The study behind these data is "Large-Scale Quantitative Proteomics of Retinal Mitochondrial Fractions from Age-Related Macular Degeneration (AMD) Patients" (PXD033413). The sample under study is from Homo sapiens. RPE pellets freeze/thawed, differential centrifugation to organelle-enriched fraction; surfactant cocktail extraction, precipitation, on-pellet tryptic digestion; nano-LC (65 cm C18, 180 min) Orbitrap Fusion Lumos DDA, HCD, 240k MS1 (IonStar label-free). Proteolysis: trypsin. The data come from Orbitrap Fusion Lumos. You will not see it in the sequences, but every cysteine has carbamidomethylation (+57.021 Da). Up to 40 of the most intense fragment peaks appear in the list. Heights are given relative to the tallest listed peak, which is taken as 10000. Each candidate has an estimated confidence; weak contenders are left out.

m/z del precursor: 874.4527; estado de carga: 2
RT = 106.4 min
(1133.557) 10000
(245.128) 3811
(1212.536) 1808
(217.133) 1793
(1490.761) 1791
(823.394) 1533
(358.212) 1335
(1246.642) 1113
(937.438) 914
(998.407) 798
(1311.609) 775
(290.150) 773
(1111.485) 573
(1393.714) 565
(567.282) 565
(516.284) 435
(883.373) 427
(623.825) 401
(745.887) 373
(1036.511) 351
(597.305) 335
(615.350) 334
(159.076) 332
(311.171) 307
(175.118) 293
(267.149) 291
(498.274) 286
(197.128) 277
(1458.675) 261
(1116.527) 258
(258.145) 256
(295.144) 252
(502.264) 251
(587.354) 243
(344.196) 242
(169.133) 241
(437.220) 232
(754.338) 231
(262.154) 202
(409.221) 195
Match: SAVPFLPVNPEYSATR (99%)
Mods: none
Molecular formula: C80H122N20O24
Intensity explained: 79%
Protein: ARF GTPase-activating protein GIT1 (GIT1, Q9Y2X7)
Position in protein: 310-325
Organism: Homo sapiens
Residues whose order the peaks leave open: S1-A2, P10-E11, Y12-T15
Fragment annotation:
y10	1133.56
internal-PF	245.13
internal-PF-CO	217.13
y13	1490.76
y7	823.39
internal-PFL	358.21
y11	1246.64
y8	937.44
y12	1393.71
y10(2+)	567.28
y11(2+)	623.83
y13(2+)	745.89
y9	1036.51
y5	597.31
b6	615.35
b2	159.08
internal-PVN	311.17
y1	175.12
internal-VP	197.13
y10-NH3	1116.53
b3	258.15
b5	502.26
a6	587.35
internal-VPF	344.20
internal-VP-CO	169.13
Probable second peptide in the scan: AAFFVTLDETEEGYR, 2+, precursor 874.41. Ions: b3 290.15, b4 437.22, y6 754.34, y7 883.37, y8 998.41, y9 1111.49, y10 1212.54, y11 1311.61, y12 1458.68